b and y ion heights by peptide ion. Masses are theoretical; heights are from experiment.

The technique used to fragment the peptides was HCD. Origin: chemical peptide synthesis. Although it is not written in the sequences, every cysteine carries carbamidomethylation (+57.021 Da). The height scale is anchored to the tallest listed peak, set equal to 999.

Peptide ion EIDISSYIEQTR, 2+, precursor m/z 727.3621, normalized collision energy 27
175.119	32	y1
243.134	86	b2
276.167	51	y2
358.161	285	b3
404.225	68	y3
471.245	53	b4
492.243	9	y8++
533.268	198	y4
548.785	8	y9++
558.277	27	b5
606.299	3	y10++
645.309	7	b6
646.352	208	y5
662.841	3	y11++
808.372	12	b7
809.415	212	y6
896.447	394	y7
921.456	7	b8
983.479	999	y8
1050.499	3	b9
1096.563	138	y9
1211.590	352	y10

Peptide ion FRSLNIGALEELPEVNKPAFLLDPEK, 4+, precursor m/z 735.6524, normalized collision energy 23
147.113	17	y1
187.108	8	y3++
304.177	8	b2
309.672	4	b5++
357.705	5	y6++
366.214	14	b6++
373.208	99	y3
394.724	30	b7++
430.243	126	b8++
431.239	16	y7++
486.785	77	b9++
488.235	14	y4
504.293	9	b4
515.284	55	y9++
532.959	285	y14+++
551.306	117	b10++
570.654	50	y15+++
601.319	24	y5
615.828	288	b11++
618.336	50	b5
636.353	21	y11++
656.682	12	y17+++
672.370	129	b12++
685.888	38	y12++
694.377	39	y18+++
714.403	26	y6
718.056	15	y19+++
720.896	9	b13++
750.409	35	y13++
788.441	50	b7
798.935	999	y14++
855.477	122	y15++
856.467	57	b23+++
859.478	217	b8
861.472	36	y7
919.999	181	y16++
932.509	15	y8
972.562	62	b9
984.520	204	y17++
1029.562	51	y9
1041.062	36	y18++
1076.580	12	y19++
1101.605	20	b10
1105.091	20	y20++
1230.648	67	b11
1343.732	40	b12

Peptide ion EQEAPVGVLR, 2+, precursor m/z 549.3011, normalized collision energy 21
175.119	18	y1
258.108	91	b2
288.203	132	y2
320.711	100	y6++
356.229	29	y7++
387.151	41	b3
387.271	16	y3
420.751	18	y8++
444.293	170	y4
458.188	45	b4
484.780	11	y9++
543.361	26	y5
640.414	999	y6
654.309	4	b6
711.451	148	y7
810.399	13	b8
840.494	208	y8
923.483	2	b9

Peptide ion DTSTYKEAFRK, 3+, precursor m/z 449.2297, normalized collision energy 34
147.113	96	y1
217.082	266	b2
225.645	17	y3++
261.163	91	y4++
303.214	58	y2
325.685	40	y5++
389.732	275	y6++
450.282	186	y3
471.264	368	y7++
521.319	423	y4
521.788	343	y8++
565.304	999	y9++
600.288	6	b10++
615.828	105	y10++
650.362	795	y5
778.457	315	y6
825.362	6	b7
941.520	115	y7
1042.568	9	y8